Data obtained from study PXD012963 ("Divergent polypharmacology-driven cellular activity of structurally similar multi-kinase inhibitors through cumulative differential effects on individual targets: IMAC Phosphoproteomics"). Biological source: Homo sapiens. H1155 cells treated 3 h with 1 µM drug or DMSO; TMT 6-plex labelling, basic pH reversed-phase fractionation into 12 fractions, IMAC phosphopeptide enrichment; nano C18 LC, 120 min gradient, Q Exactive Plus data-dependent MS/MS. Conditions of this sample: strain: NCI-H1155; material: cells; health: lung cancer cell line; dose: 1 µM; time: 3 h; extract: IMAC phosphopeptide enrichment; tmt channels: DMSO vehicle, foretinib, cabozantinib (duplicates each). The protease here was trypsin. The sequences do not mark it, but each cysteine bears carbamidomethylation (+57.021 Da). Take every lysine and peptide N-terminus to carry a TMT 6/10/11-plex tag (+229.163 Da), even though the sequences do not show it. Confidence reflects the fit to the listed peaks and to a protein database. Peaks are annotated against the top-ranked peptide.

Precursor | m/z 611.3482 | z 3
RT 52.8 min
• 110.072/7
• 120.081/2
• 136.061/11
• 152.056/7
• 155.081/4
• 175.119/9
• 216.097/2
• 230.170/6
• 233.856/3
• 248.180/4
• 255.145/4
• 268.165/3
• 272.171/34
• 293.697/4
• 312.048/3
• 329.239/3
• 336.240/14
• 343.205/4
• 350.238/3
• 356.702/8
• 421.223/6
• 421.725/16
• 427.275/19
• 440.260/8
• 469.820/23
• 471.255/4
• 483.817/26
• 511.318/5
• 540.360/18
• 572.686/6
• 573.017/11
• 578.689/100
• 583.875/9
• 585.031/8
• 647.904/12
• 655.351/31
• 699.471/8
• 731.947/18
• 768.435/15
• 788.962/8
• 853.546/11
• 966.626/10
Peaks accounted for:
precursor-H3PO4(3+)	578.689
y2	272.171
y6-H3PO4	655.351
b7(2+)	483.817
b6(2+)	427.275
b8(2+)	540.360
b12-H3PO4(2+)	731.947
y7-H3PO4	768.435
b10(2+)	647.904
b6	853.546
b7	966.626
b9(2+)	583.875
y1	175.119
y4-H3PO4	440.260
b4	699.471
cleaved tag	230.170
internal PG	155.081
b3(2+)	293.697
y2-NH3	255.145
b4(2+)	350.238
internal LPG	268.165
internal SQ	216.097
First choice: RLSLPGLLSQVS(ph)PR
Match probability: 99%
Lower-ranked matches: n/a
Mods: phosphorylation on S12; Chemical formula: C75[13C]4H140N22[15N]O24P; Matched intensity: 70%; Bond coverage: 9 of 13; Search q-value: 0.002; Species: Homo sapiens; Measured neutral mass: 1831.023 Da